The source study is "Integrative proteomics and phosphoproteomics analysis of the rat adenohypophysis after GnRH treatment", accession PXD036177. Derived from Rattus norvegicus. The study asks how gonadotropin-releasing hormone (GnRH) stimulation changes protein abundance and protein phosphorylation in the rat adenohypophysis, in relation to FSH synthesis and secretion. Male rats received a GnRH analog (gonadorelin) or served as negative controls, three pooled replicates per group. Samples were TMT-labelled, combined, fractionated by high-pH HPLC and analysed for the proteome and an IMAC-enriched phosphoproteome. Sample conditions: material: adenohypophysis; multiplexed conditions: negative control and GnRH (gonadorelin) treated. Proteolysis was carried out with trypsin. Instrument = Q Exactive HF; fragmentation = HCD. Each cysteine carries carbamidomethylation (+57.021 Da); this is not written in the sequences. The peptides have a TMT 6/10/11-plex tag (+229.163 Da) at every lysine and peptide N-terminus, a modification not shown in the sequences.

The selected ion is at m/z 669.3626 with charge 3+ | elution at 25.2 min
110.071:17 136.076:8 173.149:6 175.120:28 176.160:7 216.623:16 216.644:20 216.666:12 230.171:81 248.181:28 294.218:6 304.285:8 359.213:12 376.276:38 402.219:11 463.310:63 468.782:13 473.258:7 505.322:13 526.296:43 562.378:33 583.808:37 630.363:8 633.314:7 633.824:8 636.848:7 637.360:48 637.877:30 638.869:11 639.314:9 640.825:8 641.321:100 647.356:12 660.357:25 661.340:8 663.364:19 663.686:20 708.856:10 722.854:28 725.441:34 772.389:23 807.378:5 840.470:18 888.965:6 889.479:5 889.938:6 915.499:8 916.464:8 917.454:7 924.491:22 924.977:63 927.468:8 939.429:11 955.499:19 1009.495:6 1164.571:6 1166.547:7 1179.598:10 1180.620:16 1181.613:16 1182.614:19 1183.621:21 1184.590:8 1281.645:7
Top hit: KGYEDDDYVSK 0.99
Precursor error: +2.3 ppm; Matched intensity: 48%; Bond coverage: 8 of 10; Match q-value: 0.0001; Protein match: Cyclin-H (Ccnh, Q9R1A0); Position in protein: 295-305; Species: Rattus norvegicus; Neutral mass: 2005.066 Da; Order taken from the database: G2-E4
Annotated peaks: 136.08: Imm-Y | 230.17: intact tag | 294.22: b1^2+ | 376.28: y1 | 463.31: y2 | 468.78: b4^2+ | 526.30: b5^2+ | 562.38: y3 | 583.81: b6^2+ | 641.32: b7^2+ | 663.36: p-18^3+ | 663.69: p-17^3+ | 722.85: b8^2+ | 725.44: y4 | 772.39: b9^2+ | 840.47: y5 | 955.50: y6 | 1281.65: b7